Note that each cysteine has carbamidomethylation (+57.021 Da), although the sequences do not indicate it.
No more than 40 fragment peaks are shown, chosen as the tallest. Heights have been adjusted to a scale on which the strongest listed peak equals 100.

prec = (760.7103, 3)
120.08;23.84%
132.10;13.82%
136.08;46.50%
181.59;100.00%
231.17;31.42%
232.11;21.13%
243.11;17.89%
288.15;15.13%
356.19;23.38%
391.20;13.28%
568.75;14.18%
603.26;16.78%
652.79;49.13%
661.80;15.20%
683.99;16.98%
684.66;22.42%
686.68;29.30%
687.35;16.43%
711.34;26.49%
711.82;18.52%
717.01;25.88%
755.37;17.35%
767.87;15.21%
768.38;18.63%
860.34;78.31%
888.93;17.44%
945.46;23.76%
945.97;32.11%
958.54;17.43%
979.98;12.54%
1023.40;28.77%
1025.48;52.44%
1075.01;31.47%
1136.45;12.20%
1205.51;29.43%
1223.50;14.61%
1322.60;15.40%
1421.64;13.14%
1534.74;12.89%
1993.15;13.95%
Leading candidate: RMPCAEDYLSVVLNQLCVL 99%
Modifications: only the fixed ones; Formula: C98H162N26O30S3; Cleavages seen: 12 of 18; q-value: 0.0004; Protein match: Albumin (ALB, P02768); Position in protein: 469-487; Organism: Homo sapiens
Interpreted peaks: 132.10 = y1 | 231.17 = y2 | 391.20 = y3 | 958.54 = y8 | 288.15 = b2 | 860.34 = b7 | 1023.40 = b8 | 568.75 = b9++ | 1223.50 = b10 | 1322.60 = b11 | 661.80 = b11++ | 1421.64 = b12 | 711.34 = b12++ | 1534.74 = b13 | 767.87 = b13++ | 888.93 = b15++ | 945.46 = b16++ | 1025.48 = b17++ | 1075.01 = b18++ | 1205.51 = b10-H2O | 603.26 = b10-H2O++ | 652.79 = b11-H2O++ | 243.11 = NQ internal | 356.19 = LNQ internal | 136.08 = imm Y | 768.38 = b13++ M+1 | 945.97 = b16++ M+1

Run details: The sample material stems from Homo sapiens. Sample details: material: sural nerve tissue, fresh frozen; extract: 8 M urea, Bioruptor sonication. Cleaved with trypsin. The instrument was Orbitrap Eclipse, and the fragmentation method was HCD.